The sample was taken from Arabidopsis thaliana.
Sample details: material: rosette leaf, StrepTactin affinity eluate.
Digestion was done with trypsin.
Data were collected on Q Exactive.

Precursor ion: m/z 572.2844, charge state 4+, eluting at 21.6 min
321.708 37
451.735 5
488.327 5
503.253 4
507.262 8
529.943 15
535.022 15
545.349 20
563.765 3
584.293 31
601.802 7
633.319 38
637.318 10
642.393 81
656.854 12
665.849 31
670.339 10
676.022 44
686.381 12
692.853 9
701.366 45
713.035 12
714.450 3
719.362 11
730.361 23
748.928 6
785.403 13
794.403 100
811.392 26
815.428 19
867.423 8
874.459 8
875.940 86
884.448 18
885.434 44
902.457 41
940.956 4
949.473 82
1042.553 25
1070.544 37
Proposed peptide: MEKFYWAPTREDRIGVC(+57.02)K
Confidence: strong
PTMs: carbamidomethylation on C17
Formula: C102H156N28O28S2
Calculated monoisotopic mass: 2285.1085 Da
Mass error: -0.0 ppm
Explained intensity: 52%
Backbone bonds with an ion: 7 of 17
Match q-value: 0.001
Observed mass: 2285.108 Da
Residues whose order the peaks leave open: M1-E2, P8-G15, V16-K18
Fragment assignments: 794.403 is y13++; 875.940 is y14++; 949.473 is y15++; 701.366 is y12++; 676.022 is y16+++; 633.319 is y15+++; 584.293 is y14+++; 665.849 is y11++; 529.943 is y13+++; 785.403 is y13-H2O++; 656.854 is y11-H2O++; 692.853 is y12-NH3++; 867.423 is y14-NH3++; 507.262 is y16++++; 940.956 is b15++